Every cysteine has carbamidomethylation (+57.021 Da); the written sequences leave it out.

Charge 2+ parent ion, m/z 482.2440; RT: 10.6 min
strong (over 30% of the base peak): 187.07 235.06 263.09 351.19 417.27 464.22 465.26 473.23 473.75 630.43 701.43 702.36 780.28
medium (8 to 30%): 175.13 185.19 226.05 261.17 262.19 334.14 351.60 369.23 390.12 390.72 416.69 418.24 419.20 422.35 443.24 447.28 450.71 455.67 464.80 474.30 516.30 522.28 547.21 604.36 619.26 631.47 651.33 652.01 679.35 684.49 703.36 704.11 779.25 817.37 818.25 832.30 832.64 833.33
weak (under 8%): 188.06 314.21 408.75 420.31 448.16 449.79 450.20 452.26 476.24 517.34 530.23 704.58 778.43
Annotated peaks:
* 175.13 = y1+ +R
* 417.27 = y3+ +NK
* 516.30 = y4+ +V
* 630.43 = y5+ +N
* 701.43 = y6+ +A
* 351.19 = y6++
* 416.69 = y7++ +M
* 263.09 = b2+ +MM
* 334.14 = b3+ +A
* 448.16 = b4+ +N
* 547.21 = b5+ +V
* 530.23 = b5-NH3+
* 235.06 = a2+
* 473.23 = prec-H2O++
* 418.24 = y3+ isotope
* 517.34 = y4+ isotope
* 631.47 = y5+ isotope
* 702.36 = y6+ isotope
ID: MMANVNKR
Reliability: high
Mods: none
Monoisotopic mass: 962.4790 Da
Intensity explained: 41%
Protein match: Stress-associated endoplasmic reticulum protein (AB1Y20_021959, A0AB34JHZ2)
Precursor neutral mass: 962.473 Da
Order taken from the database: N6-K7

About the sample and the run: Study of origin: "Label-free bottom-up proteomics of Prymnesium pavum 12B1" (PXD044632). Biological source: Prymnesium parvum. Sample details: strain: 12B1; material: lyophilized cell pellet; extract: tryptic peptides (urea/SDS lysate). Enzymatic digestion was performed using trypsin. Fragmentation: CID; instrument: Orbitrap Fusion. Fragment m/z values are accurate only to about 0.5.